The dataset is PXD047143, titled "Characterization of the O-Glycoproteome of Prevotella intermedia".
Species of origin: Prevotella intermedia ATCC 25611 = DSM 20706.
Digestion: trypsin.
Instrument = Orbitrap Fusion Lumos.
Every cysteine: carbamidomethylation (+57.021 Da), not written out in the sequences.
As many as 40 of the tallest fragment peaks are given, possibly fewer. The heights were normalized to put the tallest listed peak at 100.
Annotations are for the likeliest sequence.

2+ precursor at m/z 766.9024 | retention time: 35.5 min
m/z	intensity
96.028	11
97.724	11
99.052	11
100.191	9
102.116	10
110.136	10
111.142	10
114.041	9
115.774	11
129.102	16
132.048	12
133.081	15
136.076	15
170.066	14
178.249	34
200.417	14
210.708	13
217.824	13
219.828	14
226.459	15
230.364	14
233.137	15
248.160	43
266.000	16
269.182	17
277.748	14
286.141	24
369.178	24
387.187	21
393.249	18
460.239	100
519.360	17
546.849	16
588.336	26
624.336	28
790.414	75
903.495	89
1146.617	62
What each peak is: y2 +TK (248.160), y4 +PD (460.239), y5 +K (588.336), y7 +AM (790.414), y8 +L (903.495), y11 +GSV (1146.617), y12^2+ +T (624.336), b3 +GDL (286.141), b4 +T (387.187), y1-18 (129.102), b4-18 (369.178)
Putative IDs:
1) GDLTGSVLAMKPDTK, 0.99
Chemical formula: C65H113N17O23S
Share of listed intensity explained: 57%
Bond coverage: 7 of 14
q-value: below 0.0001
Neutral mass: 1531.790 Da